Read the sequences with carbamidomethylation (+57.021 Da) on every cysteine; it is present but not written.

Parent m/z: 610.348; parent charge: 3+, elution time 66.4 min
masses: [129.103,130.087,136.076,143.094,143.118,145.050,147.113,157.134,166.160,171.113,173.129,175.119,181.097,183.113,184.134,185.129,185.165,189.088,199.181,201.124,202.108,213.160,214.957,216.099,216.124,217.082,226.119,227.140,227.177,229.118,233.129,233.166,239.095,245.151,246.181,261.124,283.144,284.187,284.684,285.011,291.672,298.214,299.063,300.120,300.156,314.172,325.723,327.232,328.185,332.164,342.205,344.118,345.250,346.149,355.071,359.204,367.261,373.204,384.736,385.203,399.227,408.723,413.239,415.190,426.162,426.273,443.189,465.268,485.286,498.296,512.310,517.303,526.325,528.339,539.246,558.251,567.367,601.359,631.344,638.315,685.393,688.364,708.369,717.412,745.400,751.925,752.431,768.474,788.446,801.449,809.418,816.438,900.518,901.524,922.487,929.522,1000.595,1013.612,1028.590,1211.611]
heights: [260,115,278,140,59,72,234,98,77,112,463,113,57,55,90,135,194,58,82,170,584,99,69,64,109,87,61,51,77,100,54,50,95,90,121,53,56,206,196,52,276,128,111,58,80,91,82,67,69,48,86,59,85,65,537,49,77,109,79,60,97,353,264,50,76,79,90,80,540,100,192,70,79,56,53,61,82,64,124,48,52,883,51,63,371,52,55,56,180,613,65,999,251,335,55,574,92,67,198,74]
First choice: RGTGLPYAIVLGNGDVVK
Probability correct: 0.99
Modifications: none
Theoretical neutral mass: 1828.0207 Da
Intensity explained: 58%
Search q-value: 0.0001
Organism: Ectocarpus siliculosus
Stretches of unproven order: R1-L5, G14-D15
Ion assignments: b8 at 816.438; y7 at 688.364; y8 at 801.449; b9 at 929.522; b5 at 485.286; y3²⁺ at 173.129; b7 at 745.400; b8²⁺ at 408.723; a9 at 901.524; imm(Y) at 136.076; b6²⁺ at 291.672; y1-H2O at 129.103; y9 at 900.518; y1 at 147.113; b10 at 1028.590; int IV-CO at 185.165; a8 at 788.446; int AI at 185.129; y6 at 631.344; y2 at 246.181; y1-NH3 at 130.087; int GL at 171.113; b7²⁺ at 373.204; y10-H2O²⁺ at 498.296; int IV at 213.160; int AI-CO at 157.134; a10 at 1000.595; int DVV at 314.172; y3 at 345.250; b9²⁺ at 465.268; y5 at 517.303; int GTG at 216.099; int GNGD at 344.118; int GL-CO at 143.118; int PY-CO at 233.129; int PY at 261.124; int PYA at 332.164

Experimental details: The biological source of the sample is Ectocarpus siliculosus. Sample details: strain: Ec32; material: histones from isolated nuclei; extract: acid-extracted histones, SDS-PAGE gel band, protease digest. Protein digestion was performed with trypsin. The fragmentation method was HCD, and the measurements were made on Q Exactive HF-X.